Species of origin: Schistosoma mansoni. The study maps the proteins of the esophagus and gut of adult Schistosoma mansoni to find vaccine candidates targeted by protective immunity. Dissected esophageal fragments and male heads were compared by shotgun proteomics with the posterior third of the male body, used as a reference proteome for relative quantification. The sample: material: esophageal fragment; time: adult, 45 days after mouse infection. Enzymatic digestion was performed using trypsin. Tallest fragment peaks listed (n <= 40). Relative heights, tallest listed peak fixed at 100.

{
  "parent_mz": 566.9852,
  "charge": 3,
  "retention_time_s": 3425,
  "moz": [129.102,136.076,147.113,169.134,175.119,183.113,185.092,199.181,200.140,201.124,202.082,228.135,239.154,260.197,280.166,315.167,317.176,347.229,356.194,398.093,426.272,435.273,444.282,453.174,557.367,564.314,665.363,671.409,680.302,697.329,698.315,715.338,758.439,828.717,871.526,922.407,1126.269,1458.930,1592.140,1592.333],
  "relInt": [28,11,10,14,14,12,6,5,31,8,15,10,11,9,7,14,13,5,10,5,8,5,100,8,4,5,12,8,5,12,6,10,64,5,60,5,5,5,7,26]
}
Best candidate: NLQGTNSIISNIPSIK
Confidence: 0.99
Modifications: none
Monoisotopic mass: 1697.9312 Da
Mass error: +1.5 ppm
Backbone bonds with an ion: 11 of 15
From protein: Nucleolar protein 12 (G4VSL0)
Position in protein: 34-49
Species: Schistosoma mansoni
Peak assignments:
mz,ion
444.28,y(4)
758.44,y(7)
871.53,y(8)
200.14,a(2)
129.10,y(1)-H2O
202.08,internal-NS
315.17,internal-NSI
697.33,b(7)-H2O
183.11,internal-SI-H2O
147.11,y(1)
228.14,b(2)
715.34,b(7)
356.19,b(3)
260.20,y(2)
671.41,y(6)
201.12,internal-SI
426.27,y(4)-H2O
698.32,b(7)-NH3
185.09,internal-PS
347.23,y(3)
557.37,y(5)